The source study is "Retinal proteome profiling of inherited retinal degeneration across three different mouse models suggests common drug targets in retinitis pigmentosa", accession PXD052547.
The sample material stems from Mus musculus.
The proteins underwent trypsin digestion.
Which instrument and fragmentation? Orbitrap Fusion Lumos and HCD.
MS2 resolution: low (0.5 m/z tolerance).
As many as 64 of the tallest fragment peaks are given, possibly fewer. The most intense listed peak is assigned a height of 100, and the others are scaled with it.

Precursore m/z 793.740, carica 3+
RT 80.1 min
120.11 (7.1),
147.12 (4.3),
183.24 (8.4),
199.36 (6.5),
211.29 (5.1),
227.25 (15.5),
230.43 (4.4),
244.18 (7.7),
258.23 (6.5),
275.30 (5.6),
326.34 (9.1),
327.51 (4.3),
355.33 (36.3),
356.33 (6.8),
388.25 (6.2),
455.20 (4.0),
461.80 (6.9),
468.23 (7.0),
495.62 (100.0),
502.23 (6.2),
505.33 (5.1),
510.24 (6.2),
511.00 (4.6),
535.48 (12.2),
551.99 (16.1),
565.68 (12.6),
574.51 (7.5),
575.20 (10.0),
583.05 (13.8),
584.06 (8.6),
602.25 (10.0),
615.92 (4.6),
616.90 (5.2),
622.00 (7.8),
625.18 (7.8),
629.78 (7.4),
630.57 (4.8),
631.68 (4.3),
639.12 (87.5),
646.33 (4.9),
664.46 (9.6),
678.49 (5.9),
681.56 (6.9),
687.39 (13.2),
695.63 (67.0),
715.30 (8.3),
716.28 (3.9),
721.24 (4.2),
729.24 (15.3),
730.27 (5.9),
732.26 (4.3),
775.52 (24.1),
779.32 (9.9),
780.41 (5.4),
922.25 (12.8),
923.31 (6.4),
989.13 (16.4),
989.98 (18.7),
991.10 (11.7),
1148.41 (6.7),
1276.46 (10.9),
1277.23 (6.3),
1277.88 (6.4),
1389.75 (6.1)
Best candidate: INDRFEFPEQLPLDEFLQK at M+1 [high]
PTMs: none | Monoisotopic mass: 2377.1954 Da | Matched intensity: 58% | Bond coverage: 11 of 18 | Order not fixed by the main ion series: I1-E6, P12-L13, F16-L17
Peak annotations:
147.12  y1
275.30  y2
535.48  y4
664.46  y5
779.32  y6
495.62  y8 2+
551.99  y9 2+
615.92  y10 2+
729.24  y12 2+
775.52  b6
461.80  b7 2+
510.24  b8 2+
1148.41  b9
575.20  b9 2+
1276.46  b10
639.12  b10 2+
1389.75  b11
695.63  b11 2+
258.23  y2-NH3
565.68  b9-H2O 2+
629.78  b10-H2O 2+
922.25  b7 or b15 2+
120.11  imm. F
780.41  y6 isotope